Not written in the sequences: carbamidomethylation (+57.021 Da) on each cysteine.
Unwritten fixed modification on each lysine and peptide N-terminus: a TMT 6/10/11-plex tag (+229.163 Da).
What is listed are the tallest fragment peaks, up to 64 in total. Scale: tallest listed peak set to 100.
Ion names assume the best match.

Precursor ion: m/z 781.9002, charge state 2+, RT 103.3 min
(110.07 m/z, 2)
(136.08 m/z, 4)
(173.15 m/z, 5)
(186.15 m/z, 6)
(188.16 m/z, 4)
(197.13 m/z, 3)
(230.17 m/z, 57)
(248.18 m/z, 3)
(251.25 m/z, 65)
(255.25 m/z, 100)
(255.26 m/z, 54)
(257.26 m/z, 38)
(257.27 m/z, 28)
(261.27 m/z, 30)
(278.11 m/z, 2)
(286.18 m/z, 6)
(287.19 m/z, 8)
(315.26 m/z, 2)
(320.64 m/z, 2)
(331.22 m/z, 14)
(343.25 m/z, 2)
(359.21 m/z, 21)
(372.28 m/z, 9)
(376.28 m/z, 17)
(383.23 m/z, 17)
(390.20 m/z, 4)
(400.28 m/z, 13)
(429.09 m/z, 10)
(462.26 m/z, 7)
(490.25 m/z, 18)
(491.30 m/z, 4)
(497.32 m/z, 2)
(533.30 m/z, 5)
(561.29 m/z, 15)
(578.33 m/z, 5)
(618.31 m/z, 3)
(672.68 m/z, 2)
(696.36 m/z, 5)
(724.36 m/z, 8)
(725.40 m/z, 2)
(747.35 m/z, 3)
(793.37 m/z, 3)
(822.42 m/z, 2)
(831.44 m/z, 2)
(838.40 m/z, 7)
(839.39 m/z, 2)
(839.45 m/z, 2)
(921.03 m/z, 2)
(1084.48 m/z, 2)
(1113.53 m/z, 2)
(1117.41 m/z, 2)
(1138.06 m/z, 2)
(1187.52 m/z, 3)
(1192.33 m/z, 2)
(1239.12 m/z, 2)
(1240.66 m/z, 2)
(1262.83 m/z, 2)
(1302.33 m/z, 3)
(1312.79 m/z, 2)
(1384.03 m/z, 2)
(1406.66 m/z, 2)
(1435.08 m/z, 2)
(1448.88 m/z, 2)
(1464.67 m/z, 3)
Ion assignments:
y1	376.28
y2	491.30
y3	578.33
y4	725.40
y5	839.45
b1	359.21
b2	490.25
b3	561.29
b4	724.36
b5	838.40
b8	1187.52
y5-NH3	822.42
a1	331.22
a2	462.26
a3	533.30
a4	696.36
immonium Y	136.08
cleaved tag	230.17
Match: EMAYNFSDK [0.99]
Mods: only the fixed ones
Elemental formula: C64[13C]8H109N13[15N]2O21S
Theoretical neutral mass: 1561.7852 Da
Intensity explained: 30%
Bonds covered: 8 of 8
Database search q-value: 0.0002
Source protein: Adenylosuccinate lyase (A0A3Q2CBI9)
Order taken from the database: none

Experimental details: Sample source (organism): Cyprinodon variegatus. The sample: run type: fraction series; material: liver; sex: male; TMT mix: 5 ethinyl estradiol 100 ng/L pools and 5 solvent control (DMSO) pools; time: 7 days exposure. Protein digestion was performed with trypsin. Data acquired on LTQ Orbitrap Elite.